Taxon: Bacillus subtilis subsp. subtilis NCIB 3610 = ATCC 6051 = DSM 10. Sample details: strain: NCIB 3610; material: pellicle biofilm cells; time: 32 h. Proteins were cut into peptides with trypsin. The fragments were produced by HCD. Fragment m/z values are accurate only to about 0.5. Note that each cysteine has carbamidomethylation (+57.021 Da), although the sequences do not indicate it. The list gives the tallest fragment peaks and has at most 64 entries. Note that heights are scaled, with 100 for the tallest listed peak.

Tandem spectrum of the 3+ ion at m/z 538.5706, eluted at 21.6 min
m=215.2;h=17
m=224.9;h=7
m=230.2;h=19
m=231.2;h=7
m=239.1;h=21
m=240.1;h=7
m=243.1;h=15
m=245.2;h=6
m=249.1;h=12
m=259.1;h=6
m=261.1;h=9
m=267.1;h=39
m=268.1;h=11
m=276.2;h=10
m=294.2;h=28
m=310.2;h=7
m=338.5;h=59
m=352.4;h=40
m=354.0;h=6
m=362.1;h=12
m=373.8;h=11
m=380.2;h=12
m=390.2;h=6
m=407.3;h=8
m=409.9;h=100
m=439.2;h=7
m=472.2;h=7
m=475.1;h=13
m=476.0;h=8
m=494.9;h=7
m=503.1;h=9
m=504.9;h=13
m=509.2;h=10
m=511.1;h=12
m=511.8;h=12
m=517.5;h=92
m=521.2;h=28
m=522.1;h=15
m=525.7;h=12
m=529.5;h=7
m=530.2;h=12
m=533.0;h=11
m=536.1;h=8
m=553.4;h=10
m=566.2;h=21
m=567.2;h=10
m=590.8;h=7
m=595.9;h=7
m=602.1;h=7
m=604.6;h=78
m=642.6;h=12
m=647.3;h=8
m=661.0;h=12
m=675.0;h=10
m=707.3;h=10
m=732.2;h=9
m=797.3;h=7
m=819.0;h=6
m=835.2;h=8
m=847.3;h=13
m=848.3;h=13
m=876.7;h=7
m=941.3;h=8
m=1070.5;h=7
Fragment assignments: y2 (294.2), y3 (407.3), y4 (536.1), y9(2+) (553.4), b2 (267.1), b3 (380.2), b4 (509.2), b5 (566.2), b6(2+) (352.4), b7(2+) (409.9), b8(2+) (475.1), b10(2+) (604.6), b11(2+) (661.0), y5-18 (647.3), b2-18 (249.1), b3-18 (362.1), a2 (239.1), b5 M+1 (567.2)
Peptide candidates:
  HEIEGHDMEEIM[Oxidation]K	99%
Theoretical neutral mass: 1612.6861 Da; Precursor error: +2.4 ppm; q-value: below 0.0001; Neutral mass: 1612.690 Da; Order taken from the database: H1-E2, M12-K13